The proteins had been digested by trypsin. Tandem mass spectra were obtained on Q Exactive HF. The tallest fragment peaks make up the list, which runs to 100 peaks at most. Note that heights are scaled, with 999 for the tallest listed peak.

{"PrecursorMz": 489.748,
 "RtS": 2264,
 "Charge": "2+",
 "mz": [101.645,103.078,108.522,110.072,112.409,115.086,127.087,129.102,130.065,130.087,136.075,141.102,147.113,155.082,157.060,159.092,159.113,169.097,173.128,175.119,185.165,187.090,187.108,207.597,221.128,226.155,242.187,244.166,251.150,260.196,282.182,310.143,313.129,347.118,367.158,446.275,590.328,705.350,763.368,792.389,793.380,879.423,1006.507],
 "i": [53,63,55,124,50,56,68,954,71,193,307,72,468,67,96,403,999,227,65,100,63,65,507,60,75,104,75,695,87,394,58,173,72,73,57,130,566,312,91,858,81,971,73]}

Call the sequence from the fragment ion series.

Charge 2+ and m/z 489.748 put the neutral mass of the precursor at 977.481 Da.

y ladder (C-terminus first), start = water + proton (19.018):
y1 147.113: +128.095 = K
y2 260.196: +113.083 = L/I
y3 446.275: +186.079 = W
y5 590.328: +144.053 = maybe G + S; order not shown
y6 705.350: +115.022 = D
y7 792.389: +87.039 = S
y8 879.423: +87.034 = S
Mass difference, last y ion to MH+: 99.07 = V

Combined: VSSD[144.053]WLK. These steps give only the mass of each gap. L stands for leucine or isoleucine, which have the same mass.

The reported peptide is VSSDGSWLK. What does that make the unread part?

144.053 Da is GS, whose residues add up to 144.053.
The peptide's calculated mass is 977.482 Da.

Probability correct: 99%
What each peak is: 129.102 y1-H2O, 130.087 y1-NH3, 147.113 y1, 159.092 imm W, 159.113 a2, 169.097 b2-H2O, 187.108 b2, 242.187 y2-H2O, 260.196 y2, 347.118 internal SSDG, 446.275 y3, 590.328 y5, 705.350 y6, 792.389 y7, 879.423 y8